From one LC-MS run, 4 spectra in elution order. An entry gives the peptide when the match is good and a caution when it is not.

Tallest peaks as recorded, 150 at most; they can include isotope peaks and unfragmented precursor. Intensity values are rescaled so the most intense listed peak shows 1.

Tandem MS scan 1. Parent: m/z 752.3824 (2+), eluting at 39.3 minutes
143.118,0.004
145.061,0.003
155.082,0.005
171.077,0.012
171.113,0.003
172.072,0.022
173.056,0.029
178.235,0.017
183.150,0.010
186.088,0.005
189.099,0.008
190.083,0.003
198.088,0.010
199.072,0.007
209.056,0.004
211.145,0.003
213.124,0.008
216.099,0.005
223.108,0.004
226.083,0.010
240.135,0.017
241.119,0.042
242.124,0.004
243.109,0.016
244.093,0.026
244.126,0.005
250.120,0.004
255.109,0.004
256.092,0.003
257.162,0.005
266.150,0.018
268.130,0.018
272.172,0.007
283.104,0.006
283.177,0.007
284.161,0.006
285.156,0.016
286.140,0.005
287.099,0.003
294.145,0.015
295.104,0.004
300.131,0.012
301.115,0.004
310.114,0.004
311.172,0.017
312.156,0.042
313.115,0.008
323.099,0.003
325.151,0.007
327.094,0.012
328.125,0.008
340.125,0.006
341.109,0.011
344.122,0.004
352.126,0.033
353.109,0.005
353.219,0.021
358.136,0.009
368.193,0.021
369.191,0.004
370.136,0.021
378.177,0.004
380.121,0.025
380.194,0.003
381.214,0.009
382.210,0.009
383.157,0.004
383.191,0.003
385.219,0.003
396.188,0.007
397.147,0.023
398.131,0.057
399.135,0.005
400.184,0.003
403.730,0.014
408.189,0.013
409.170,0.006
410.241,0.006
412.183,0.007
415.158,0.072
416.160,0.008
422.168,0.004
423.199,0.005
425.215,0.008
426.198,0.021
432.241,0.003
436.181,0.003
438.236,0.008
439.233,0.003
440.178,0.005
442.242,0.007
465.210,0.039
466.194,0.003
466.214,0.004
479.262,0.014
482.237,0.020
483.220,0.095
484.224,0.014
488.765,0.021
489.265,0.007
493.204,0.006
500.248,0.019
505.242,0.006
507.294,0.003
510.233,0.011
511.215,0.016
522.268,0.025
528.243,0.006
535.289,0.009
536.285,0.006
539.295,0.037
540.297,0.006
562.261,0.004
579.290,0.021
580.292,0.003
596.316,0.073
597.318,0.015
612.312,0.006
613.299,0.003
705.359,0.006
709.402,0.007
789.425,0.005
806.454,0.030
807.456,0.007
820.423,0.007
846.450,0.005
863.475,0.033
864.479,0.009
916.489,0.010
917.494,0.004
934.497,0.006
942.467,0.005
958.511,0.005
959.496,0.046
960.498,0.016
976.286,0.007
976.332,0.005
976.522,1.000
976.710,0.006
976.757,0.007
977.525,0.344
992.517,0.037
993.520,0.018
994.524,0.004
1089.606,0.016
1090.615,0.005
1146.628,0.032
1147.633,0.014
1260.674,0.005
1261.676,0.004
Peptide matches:
  DGANGIP(+15.99)GPIGPP(+15.99)GPR	65%
  another sequence or form	35%
Identified fragments: 272.17 = y2, 442.24 = y4, 539.30 = y5, 596.32 = y6, 709.40 = y7, 806.45 = y8, 403.73 = y8 2+, 863.48 = y9, 432.24 = y9 2+, 976.52 = y10, 488.77 = y10 2+, 1089.61 = y11, 1146.63 = y12, 1260.67 = y13, 173.06 = b2, 244.09 = b3, 358.14 = b4, 415.16 = b5, 528.24 = b6, 425.22 = y4-NH3, 522.27 = y5-NH3, 579.29 = y6-NH3, 789.43 = y8-NH3, 846.45 = y9-NH3, 959.50 = y10-NH3, 226.08 = b3-H2O, 340.13 = b4-H2O, 341.11 = b4-NH3, 397.15 = b5-H2O, 398.13 = b5-NH3, 510.23 = b6-H2O, 511.22 = b6-NH3, 145.06 = a2, 216.10 = a3, 500.25 = a6, 143.12 = int GI-CO, 155.08 = int GP, 171.08 = int P(+15.99)G, 171.11 = int GI, 172.07 = int NG, 183.15 = int PI-CO, 186.09 = int AN, 211.15 = int PI, 243.11 = int GAN, 268.13 = int P(+15.99)GP, 284.16 = int GIP(+15.99), 285.16 = int NGI, 300.13 = int GANG, 325.15 = int GPP(+15.99)G, 381.21 = int IP(+15.99)GP, 438.24 = int P(+15.99)GPIG, 535.29 = int P(+15.99)GPIGP, 399.14 = b5-NH3 isotope, 416.16 = b5 isotope, 489.27 = y10 2+ isotope, 540.30 = y5 isotope, 580.29 = y6-NH3 isotope, 597.32 = y6 isotope, 807.46 = y8 isotope, 864.48 = y9 isotope, 960.50 = y10-NH3 isotope, 977.53 = y10 isotope, 1090.62 = y11 isotope, 1147.63 = y12 isotope, 1261.68 = y13 isotope

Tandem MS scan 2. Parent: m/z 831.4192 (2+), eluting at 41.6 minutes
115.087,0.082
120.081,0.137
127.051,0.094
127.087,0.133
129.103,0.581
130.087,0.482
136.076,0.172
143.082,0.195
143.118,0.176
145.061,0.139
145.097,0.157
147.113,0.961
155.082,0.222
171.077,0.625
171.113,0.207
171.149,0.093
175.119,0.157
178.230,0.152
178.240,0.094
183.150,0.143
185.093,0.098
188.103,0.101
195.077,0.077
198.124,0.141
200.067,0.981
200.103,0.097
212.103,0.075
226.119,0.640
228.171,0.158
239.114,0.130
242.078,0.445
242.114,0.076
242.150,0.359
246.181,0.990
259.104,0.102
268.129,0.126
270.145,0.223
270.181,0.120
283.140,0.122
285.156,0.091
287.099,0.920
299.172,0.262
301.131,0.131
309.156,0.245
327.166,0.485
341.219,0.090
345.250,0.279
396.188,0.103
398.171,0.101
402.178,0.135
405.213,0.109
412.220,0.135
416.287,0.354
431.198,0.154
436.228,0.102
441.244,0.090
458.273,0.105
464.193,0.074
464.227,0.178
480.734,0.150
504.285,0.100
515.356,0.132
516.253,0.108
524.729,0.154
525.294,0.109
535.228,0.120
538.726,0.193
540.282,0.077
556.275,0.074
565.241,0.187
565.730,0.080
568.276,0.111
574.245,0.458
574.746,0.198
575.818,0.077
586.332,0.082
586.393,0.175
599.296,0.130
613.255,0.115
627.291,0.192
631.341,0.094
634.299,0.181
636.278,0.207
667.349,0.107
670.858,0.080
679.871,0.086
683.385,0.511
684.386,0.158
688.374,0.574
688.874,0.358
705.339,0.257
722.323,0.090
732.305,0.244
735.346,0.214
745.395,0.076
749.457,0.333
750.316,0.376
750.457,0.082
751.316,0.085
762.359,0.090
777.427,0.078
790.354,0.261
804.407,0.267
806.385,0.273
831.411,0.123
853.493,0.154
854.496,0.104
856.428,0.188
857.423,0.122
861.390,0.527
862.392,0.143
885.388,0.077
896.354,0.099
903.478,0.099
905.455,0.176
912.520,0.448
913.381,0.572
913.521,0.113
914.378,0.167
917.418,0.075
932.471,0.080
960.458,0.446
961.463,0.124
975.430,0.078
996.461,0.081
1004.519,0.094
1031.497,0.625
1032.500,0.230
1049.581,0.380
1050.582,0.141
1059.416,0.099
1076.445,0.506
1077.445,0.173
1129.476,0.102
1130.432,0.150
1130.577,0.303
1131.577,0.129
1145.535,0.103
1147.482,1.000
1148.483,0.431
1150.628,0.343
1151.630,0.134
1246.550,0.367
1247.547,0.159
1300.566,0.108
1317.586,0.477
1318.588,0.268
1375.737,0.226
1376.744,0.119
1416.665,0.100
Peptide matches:
  (+57.02)-DNPQTHYYAVAVVK	60%
  D(+57.02)NPQTHYYAVAVVK	10%
  another sequence or form	30%
Too few site-determining ions to place the modification firmly.
Identified fragments (best match): 147.11 = y1, 246.18 = y2, 345.25 = y3, 416.29 = y4, 515.36 = y5, 586.39 = y6, 749.46 = y7, 912.52 = y8, 1049.58 = y9, 525.29 = y9 2+, 1150.63 = y10, 575.82 = y10 2+, 1375.74 = y12, 688.37 = y12 2+, 745.40 = y13 2+, 287.10 = b2, 613.26 = b5, 750.32 = b6, 913.38 = b7, 1076.45 = b8, 538.73 = b8 2+, 1147.48 = b9, 574.25 = b9 2+, 1246.55 = b10, 1317.59 = b11, 1416.67 = b12, 129.10 = y1-H2O, 130.09 = y1-NH3, 228.17 = y2-H2O, 732.31 = b6-H2O, 896.35 = b7-NH3, 1059.42 = b8-NH3, 1129.48 = b9-H2O, 565.24 = b9-H2O 2+, 565.73 = b9-NH3 2+, 1300.57 = b11-NH3, 145.06 = a1, 259.10 = a2, 722.32 = a6, 885.39 = a7, 143.12 = int AV-CO, 171.11 = int AV, 198.12 = int PQ-CO, 212.10 = int NP, 226.12 = int PQ, 239.11 = int TH, 242.15 = int AVA, 270.18 = int VAV, 301.13 = int HY, 309.16 = int PQT-H2O, 327.17 = int PQT, 341.22 = int AVAV, 398.17 = int YYA, 402.18 = int THY, 405.21 = int YAVA, 464.19 = int HYY, 464.23 = int PQTH, 535.23 = int HYYA, 627.29 = int PQTHY, 790.35 = int PQTHYY, 136.08 = Imm-Y, 574.75 = b9 2+ isotope, 688.87 = y12 2+ isotope, 750.46 = y7 isotope, 751.32 = b6 isotope, 913.52 = y8 isotope, 914.38 = b7 isotope, 1050.58 = y9 isotope, 1077.45 = b8 isotope, 1148.48 = b9 isotope, 1151.63 = y10 isotope, 1247.55 = b10 isotope, 1318.59 = b11 isotope, 1376.74 = y12 isotope

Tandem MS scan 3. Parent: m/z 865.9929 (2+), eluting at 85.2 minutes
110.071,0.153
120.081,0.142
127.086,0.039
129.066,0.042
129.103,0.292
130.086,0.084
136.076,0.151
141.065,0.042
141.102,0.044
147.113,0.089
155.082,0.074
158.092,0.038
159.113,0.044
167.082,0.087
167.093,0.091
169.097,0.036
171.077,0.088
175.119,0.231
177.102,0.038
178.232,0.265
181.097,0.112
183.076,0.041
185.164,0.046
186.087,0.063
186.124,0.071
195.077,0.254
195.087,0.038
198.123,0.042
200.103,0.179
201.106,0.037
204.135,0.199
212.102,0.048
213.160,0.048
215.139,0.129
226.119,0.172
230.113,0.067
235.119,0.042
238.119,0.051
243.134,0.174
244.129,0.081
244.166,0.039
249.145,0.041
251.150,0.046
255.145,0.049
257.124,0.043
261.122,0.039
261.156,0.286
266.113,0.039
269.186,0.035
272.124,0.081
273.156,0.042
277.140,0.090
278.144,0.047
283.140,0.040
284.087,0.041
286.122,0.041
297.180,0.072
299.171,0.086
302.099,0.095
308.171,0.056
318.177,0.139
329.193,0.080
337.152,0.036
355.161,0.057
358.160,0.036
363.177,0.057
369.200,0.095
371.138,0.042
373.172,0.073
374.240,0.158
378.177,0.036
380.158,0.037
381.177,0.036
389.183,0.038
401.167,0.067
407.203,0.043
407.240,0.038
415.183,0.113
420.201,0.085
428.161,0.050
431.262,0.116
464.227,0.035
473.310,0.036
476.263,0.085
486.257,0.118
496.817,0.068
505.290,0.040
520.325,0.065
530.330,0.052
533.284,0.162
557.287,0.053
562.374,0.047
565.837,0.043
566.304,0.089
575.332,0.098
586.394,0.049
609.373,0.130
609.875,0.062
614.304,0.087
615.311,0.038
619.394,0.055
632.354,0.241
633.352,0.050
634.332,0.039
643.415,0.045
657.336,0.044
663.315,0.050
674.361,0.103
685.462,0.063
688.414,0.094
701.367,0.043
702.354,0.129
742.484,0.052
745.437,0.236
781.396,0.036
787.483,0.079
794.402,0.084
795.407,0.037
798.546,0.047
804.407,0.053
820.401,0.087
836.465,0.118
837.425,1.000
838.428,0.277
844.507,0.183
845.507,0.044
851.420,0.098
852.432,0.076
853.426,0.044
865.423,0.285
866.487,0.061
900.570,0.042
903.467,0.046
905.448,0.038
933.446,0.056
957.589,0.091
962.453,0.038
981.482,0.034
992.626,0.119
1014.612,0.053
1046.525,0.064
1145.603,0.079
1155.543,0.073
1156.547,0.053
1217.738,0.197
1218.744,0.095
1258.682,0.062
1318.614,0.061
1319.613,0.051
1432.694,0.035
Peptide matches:
  IEDGVPQH(+57.02)LVLVLGGK	90%
PTMs: carbamidomethylation on H8; Chemical formula: C78H131N21O23; From protein: Collagen alpha-3(VI) chain (COL6A3, P12111); Protein's organism: Homo sapiens
Identified fragments: 147.11 = y1, 204.14 = y2, 261.16 = y3, 374.24 = y4, 473.31 = y5, 586.39 = y6, 685.46 = y7, 798.55 = y8, 992.63 = y9, 496.82 = y9 2+, 1217.74 = y11, 609.37 = y11 2+, 243.13 = b2, 358.16 = b3, 415.18 = b4, 933.45 = b8, 1046.53 = b9, 1145.60 = b10, 1258.68 = b11, 129.10 = y1-H2O, 130.09 = y1-NH3, 186.12 = y2-H2O, 244.13 = y3-NH3, 215.14 = a2, 905.45 = a8, 272.12 = int DGV, 284.09 = int EDG-H2O, 302.10 = int EDG, 401.17 = int EDGV, 407.24 = int H(+57.02)LV, 420.20 = int PQH(+57.02), 520.33 = int H(+57.02)LVL, 533.28 = int PQH(+57.02)L, 632.35 = int PQH(+57.02)LV, 745.44 = int PQH(+57.02)LVL, 110.07 = Imm-H, 609.88 = y11 2+ isotope, 633.35 = int PQH(+57.02)LV isotope, 1218.74 = y11 isotope

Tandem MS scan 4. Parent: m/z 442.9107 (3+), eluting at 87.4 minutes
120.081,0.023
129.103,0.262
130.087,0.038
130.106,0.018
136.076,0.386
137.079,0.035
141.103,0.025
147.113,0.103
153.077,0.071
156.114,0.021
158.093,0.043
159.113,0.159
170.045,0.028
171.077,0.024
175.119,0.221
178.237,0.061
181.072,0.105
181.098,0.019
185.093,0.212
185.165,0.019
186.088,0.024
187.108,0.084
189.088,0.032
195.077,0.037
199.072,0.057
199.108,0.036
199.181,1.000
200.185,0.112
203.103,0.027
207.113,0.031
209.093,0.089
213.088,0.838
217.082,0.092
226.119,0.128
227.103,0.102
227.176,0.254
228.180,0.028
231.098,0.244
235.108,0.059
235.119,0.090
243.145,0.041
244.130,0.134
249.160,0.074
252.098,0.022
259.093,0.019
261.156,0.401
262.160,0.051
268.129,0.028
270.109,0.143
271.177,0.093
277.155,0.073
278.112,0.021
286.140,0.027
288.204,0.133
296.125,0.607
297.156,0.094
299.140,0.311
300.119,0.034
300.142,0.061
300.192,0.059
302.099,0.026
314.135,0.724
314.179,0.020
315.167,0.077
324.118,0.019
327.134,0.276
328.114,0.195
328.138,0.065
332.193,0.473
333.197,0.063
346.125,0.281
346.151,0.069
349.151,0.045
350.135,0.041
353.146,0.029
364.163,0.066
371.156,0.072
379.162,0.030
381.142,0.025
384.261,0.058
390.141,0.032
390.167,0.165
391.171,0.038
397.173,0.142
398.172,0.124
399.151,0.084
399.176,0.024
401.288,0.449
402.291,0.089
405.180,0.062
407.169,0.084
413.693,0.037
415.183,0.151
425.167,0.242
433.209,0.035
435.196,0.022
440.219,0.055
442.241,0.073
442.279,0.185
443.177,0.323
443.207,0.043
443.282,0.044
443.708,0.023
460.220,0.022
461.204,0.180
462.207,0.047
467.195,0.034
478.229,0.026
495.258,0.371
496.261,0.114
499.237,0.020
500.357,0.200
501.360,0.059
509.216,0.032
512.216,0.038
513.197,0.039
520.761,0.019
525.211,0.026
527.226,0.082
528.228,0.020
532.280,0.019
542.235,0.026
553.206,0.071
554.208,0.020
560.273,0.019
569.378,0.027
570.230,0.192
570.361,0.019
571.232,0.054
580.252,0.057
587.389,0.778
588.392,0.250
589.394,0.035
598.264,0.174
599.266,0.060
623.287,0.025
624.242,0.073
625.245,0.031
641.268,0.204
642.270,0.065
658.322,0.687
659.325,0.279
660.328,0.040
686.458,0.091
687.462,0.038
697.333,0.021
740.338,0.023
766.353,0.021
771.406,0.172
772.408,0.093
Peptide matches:
  (+43.01)-HPEYAVSVLLR	40%
  another sequence or form	60%
Identified fragments: 175.12 = y1, 288.20 = y2, 401.29 = y3, 500.36 = y4, 587.39 = y5, 686.46 = y6, 181.07 = b1, 407.17 = b3, 570.23 = b4, 641.27 = b5, 740.34 = b6, 158.09 = y1-NH3, 271.18 = y2-NH3, 384.26 = y3-NH3, 569.38 = y5-H2O, 570.36 = y5-NH3, 405.18 = b7-H2O 2+, 153.08 = a1, 542.24 = a4, 300.19 = int SVL, 390.17 = int PEY, 461.20 = int PEYA, 560.27 = int PEYAV, 136.08 = Imm-Y, 137.08 = Imm-Y isotope, 391.17 = int PEY isotope, 402.29 = y3 isotope, 462.21 = int PEYA isotope, 501.36 = y4 isotope, 571.23 = b4 isotope, 588.39 = y5 isotope, 589.39 = y5 2nd isotope, 642.27 = b5 isotope, 687.46 = y6 isotope

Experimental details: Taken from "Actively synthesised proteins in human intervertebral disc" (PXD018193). Sample origin: Homo sapiens. Conditions of this sample: material: nucleus pulposus; clinical group: adolescent idiopathic scoliosis (young, non-degenerated); treatment: ex vivo explant culture with heavy arginine and lysine in hypoxia (1% oxygen); time: 7 days; medium: arginine- and lysine-free alpha-MEM with 10% dialysed FBS, Arg6 and Lys4. Digestion of the proteins employed trypsin. The instrument was Orbitrap Fusion Lumos, and the fragmentation method was HCD.